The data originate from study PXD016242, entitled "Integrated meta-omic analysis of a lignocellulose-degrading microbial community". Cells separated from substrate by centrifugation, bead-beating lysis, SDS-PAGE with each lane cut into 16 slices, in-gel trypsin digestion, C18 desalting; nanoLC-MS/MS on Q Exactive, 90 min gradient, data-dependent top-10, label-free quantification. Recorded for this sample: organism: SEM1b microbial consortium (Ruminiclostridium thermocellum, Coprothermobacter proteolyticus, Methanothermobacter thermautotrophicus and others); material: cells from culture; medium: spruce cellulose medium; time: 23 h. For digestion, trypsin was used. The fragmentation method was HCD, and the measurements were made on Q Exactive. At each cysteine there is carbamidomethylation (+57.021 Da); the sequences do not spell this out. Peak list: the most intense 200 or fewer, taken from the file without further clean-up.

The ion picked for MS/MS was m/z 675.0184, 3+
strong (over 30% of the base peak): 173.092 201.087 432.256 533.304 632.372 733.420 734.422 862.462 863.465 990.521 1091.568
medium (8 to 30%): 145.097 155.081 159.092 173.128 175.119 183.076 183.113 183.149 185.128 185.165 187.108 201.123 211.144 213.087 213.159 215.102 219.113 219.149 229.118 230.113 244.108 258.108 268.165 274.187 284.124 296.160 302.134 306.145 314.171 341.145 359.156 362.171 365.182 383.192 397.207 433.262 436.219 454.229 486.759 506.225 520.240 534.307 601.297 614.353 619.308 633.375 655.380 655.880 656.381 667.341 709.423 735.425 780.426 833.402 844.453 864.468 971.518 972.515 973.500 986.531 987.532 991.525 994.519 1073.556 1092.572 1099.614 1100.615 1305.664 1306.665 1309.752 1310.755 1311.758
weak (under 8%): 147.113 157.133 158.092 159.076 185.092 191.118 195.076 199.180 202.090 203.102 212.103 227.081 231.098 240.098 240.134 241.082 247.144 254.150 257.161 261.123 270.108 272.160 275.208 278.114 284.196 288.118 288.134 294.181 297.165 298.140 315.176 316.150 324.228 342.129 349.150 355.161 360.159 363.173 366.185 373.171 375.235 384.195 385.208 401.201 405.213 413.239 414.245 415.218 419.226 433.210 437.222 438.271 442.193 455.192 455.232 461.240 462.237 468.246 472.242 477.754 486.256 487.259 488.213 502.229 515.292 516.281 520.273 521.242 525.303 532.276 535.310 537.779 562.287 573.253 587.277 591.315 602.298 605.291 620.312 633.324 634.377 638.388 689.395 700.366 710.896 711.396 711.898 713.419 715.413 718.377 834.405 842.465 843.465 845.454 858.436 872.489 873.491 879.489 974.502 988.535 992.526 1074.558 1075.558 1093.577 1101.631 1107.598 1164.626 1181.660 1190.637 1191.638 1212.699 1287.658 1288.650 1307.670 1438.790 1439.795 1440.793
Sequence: EAISAFVDVTQETVTGTVR (high)
Modifications: none | Monoisotopic mass: 2022.0269 Da | Mass error: +3.2 ppm | Explained intensity: 65% | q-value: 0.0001 | From protein: Argininosuccinate synthase (argG, A3DBU1) | Position in protein: 325-343 | Species: Acetivibrio thermocellus
Peak annotations:
mz,ion
157.133,AI-CO internal
158.092,y1-NH3
159.076,SA internal
173.092,a2
173.128,IS-CO internal
175.119,y1
183.076,b2-H2O
183.113,IS-H2O internal
185.128,AI internal
187.108,VD-CO internal
191.118,AF-CO internal
201.087,b2
201.123,IS internal
202.090,b2 isotope
203.102,ET-CO internal
212.103,TQ-H2O internal
213.087,ET-H2O internal
215.102,VD internal
219.113,AF internal
219.149,FV-CO internal
230.113,TQ internal
231.098,ET internal
240.098,QE-H2O internal
247.144,FV internal
254.150,AIS-H2O internal
257.161,y2-NH3
258.108,QE internal
272.160,AIS internal
274.187,y2
288.134,SAF-H2O internal
296.160,b3-H2O
297.165,b3-H2O isotope
298.140,DVT-H2O internal
306.145,SAF internal
314.171,b3
315.176,b3 isotope
316.150,DVT internal
341.145,TQE-H2O internal
359.156,TQE internal
360.159,TQE internal isotope
362.171,FVD internal
363.173,FVD internal isotope
375.235,y3
383.192,b4-H2O
384.195,b4-H2O isotope
401.201,b4
405.213,SAFV internal
414.245,y4-H2O
415.218,VDVT internal
419.226,ISAF internal
432.256,y4
433.210,AFVD internal
433.262,y4 isotope
454.229,b5-H2O
455.232,b5-H2O isotope
461.240,FVDV internal
472.242,b5
486.759,y9-H2O^2
487.259,y9-H2O^2 isotope
515.292,y5-H2O
516.281,y5-NH3
533.304,y5
534.307,y5 isotope
535.310,y5 2nd isotope
537.779,y10-NH3^2
591.315,a6
601.297,b6-H2O
602.298,b6-H2O isotope
619.308,b6
620.312,b6 isotope
632.372,y6
633.375,y6 isotope
634.377,y6 2nd isotope
700.366,b7-H2O
715.413,y7-H2O
718.377,b7
733.420,y7
734.422,y7 isotope
735.425,y7 2nd isotope
833.402,b8
834.405,b8 isotope
844.453,y8-H2O
845.454,y8-H2O isotope
862.462,y8
863.465,y8 isotope
864.468,y8 2nd isotope
972.515,y9-H2O
973.500,y9-NH3
974.502,y9-NH3 isotope
990.521,y9
991.525,y9 isotope
992.526,y9 2nd isotope
1073.556,y10-H2O
1074.558,y10-H2O isotope
1075.558,y10-H2O 2nd isotope
1091.568,y10
1092.572,y10 isotope
1093.577,y10 2nd isotope
1190.637,y11
1191.638,y11 isotope
1287.658,y12-H2O
1288.650,y12-H2O isotope
1305.664,y12
1306.665,y12 isotope
1307.670,y12 2nd isotope